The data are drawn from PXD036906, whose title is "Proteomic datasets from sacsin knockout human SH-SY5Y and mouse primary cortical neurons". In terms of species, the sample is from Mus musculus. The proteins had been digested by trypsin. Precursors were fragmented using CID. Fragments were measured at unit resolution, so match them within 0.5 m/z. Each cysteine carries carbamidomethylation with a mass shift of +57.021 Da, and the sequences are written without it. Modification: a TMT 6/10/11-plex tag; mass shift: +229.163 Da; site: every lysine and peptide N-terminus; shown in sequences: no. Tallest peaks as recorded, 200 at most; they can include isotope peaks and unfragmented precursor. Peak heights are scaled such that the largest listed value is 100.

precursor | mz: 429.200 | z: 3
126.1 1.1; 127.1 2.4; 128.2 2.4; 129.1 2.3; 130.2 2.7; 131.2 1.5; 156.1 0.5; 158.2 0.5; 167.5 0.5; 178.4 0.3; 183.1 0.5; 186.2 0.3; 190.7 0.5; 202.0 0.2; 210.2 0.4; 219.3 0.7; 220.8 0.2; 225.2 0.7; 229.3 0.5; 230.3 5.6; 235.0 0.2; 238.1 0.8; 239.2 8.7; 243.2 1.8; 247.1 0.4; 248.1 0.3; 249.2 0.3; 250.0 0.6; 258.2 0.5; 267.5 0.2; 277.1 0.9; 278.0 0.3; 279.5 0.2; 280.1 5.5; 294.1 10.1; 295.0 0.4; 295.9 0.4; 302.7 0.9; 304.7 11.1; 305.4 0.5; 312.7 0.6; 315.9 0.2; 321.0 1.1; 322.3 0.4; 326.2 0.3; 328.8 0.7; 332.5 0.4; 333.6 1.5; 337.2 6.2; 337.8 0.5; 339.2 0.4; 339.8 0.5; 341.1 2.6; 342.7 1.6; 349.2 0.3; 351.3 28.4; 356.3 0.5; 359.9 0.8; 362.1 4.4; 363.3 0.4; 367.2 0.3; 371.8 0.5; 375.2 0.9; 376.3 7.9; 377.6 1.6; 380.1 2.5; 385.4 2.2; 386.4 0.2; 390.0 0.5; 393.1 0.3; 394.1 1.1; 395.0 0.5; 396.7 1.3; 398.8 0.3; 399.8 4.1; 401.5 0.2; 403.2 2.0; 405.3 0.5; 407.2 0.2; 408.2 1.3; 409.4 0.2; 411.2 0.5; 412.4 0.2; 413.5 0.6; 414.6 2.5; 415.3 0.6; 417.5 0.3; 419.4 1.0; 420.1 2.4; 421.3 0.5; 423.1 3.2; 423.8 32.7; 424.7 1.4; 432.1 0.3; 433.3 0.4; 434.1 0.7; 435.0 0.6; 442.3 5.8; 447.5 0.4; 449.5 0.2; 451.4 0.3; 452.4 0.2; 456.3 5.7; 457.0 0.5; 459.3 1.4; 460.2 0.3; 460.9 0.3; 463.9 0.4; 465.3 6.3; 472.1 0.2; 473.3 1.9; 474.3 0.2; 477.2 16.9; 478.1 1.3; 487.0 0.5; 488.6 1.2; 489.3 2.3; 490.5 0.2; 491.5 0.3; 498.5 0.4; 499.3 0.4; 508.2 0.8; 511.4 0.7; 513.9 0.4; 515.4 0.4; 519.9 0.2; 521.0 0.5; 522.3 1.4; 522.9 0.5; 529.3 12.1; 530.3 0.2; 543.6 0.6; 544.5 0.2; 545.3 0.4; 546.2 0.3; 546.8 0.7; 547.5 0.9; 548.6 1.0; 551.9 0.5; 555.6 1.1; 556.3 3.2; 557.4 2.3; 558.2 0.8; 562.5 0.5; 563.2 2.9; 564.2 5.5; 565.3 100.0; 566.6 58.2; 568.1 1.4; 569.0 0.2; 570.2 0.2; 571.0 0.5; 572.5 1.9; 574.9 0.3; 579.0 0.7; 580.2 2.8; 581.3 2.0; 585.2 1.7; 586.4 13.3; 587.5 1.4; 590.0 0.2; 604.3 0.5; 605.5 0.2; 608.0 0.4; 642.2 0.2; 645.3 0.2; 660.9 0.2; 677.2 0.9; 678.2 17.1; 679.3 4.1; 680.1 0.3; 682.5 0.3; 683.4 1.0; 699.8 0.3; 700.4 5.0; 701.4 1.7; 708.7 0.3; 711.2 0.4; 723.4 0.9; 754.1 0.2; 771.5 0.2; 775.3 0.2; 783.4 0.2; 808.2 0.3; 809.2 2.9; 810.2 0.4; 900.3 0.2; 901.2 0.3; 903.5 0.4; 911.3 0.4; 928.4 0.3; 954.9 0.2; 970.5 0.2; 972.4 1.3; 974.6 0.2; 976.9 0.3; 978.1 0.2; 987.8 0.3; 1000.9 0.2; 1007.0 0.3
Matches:
1) FGEDMPHSH, 0.99
Formula: C53[13C]4H81N14[15N]O17S; Intensity explained: 34%; Bond coverage: 5 of 8; From protein: Protein deacetylase HDAC6 (Hdac6, Q9Z2V5); Protein positions: 1141-1149; Species: Mus musculus; Neutral mass: 1284.578 Da
Assigned peaks: b8(2+) = 565.3; b4 = 678.2; y4 = 477.2; y5(2+) = 304.7; y4(2+) = 239.2; y4-H2O(2+) = 230.3; b4+i = 679.3; b3 = 563.2; b5 = 809.2; y3 = 380.1; y4+i = 478.1; b5+i = 810.2